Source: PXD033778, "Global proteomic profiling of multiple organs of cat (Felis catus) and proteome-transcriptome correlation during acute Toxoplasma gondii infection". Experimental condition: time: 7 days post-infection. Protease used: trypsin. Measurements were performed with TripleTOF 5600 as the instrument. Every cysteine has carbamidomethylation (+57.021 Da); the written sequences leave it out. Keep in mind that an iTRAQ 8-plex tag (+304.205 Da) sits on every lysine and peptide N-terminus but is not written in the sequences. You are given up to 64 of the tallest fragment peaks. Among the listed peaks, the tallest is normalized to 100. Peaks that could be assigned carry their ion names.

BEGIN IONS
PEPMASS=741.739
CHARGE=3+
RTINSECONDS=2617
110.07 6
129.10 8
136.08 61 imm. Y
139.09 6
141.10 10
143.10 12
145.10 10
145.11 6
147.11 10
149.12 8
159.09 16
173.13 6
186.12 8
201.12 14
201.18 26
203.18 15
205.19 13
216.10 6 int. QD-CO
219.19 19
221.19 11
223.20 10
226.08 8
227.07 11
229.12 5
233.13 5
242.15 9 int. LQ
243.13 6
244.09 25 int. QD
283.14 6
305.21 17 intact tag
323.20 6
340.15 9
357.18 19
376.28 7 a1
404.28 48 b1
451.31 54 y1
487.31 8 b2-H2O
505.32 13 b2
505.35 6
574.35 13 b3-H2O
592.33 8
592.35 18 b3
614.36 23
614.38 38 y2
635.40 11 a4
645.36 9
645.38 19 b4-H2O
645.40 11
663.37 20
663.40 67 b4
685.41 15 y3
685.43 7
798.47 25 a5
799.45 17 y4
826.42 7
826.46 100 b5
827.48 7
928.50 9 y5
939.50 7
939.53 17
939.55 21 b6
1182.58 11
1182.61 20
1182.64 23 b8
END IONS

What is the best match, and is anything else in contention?
  VTSAYLQDIENAYK [99%]

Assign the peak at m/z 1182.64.
The signal at m/z 1182.64 corresponds to b8, namely the first 8 residues (VTSAYLQD), charge 1+.

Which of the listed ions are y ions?
y1, y2, y3, y4 and y5.

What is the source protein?
NADH dehydrogenase [ubiquinone] 1 alpha subcomplex subunit 10, mitochondrial (NDUFA10, A0ABI7X5N5), residues 229 to 242.

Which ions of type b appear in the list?
b1, b2, b3, b4, b5, b6 and b8.